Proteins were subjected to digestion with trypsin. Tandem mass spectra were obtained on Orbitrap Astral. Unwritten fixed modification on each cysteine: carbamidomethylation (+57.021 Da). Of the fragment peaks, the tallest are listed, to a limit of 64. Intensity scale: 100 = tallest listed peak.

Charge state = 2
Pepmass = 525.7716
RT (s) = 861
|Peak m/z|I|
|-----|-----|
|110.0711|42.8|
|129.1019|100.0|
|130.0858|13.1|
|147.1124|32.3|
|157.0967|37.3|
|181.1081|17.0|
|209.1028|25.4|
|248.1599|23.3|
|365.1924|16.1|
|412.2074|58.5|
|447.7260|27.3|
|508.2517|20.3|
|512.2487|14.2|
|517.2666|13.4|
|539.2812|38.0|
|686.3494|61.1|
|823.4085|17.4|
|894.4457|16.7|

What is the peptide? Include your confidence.
GVAHFYQTK (very strong)

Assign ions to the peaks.
y1 147.1124 | y2 248.1599 | y4 539.2812 | y5 686.3494 | y6 823.4085 | y6++ 412.2074 | y7 894.4457 | y7++ 447.7260 | b2 157.0967 | b4 365.1924 | y1-NH3 130.0858 | a2 129.1019 | int AH-CO 181.1081 | int AH 209.1028 | Imm-H 110.0711

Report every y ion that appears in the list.
y1, y2, y4, y5, y6 and y7.

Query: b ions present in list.
b2 and b4.

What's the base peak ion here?
m/z: 129.1019 | Ion: a2 | Description: the first 2 residues (GV), charge 1+, minus CO

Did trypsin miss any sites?
There are none.